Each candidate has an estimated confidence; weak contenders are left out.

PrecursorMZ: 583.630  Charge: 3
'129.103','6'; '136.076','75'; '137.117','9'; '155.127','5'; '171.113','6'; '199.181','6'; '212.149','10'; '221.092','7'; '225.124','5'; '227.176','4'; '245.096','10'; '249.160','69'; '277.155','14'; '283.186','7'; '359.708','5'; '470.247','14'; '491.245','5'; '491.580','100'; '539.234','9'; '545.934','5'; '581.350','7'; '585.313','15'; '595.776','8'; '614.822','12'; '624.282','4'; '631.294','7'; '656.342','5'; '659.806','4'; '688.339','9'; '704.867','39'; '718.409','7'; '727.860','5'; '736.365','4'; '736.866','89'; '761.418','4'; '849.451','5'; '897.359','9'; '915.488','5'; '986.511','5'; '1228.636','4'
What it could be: {"LYPM[Oxidation]IEHMHANLAGK[Label:13C(6)15N(2)]": "almost certain"}
Modified residues: oxidation on M4 and a heavy SILAC label on K15 | Elemental formula: C71[13C]6H121N19[15N]2O21S2 | Calculated mass: 1747.8629 Da | Share of listed intensity explained: 81% | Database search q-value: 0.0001 | Source protein: Polyadenylate-binding protein (pAbp, P21187) | Taxon: Drosophila melanogaster
Peak labels: 136.08 = immonium Y, 137.12 = y1-H2O+, 155.13 = y1+, 212.15 = y2+, 245.10 = int(PM[Oxidation]), 249.16 = a2+, 277.16 = b2+, 283.19 = y3+, 359.71 = y7++, 491.58 = y13+++, 545.93 = y14+++, 581.35 = y6+, 614.82 = y11++, 624.28 = int(PM[Oxidation]IEH), 656.34 = y12-CH4SO++, 688.34 = y12++, 704.87 = y13-CH4SO++, 718.41 = y7+, 727.86 = y13-H2O++, 736.87 = y13++, 849.45 = y8+, 986.51 = y9+, 1228.64 = y11+

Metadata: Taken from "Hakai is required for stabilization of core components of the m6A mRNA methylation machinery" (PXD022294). This sample is of Drosophila melanogaster origin. Sample details: strain: S2R+; material: cells; silac mix: Hakai knockdown (heavy) vs lacZ control knockdown (light), forward. Proteins were proteolysed with trypsin. The mass spectrometer used was Q Exactive Plus, with HCD as the fragmentation method.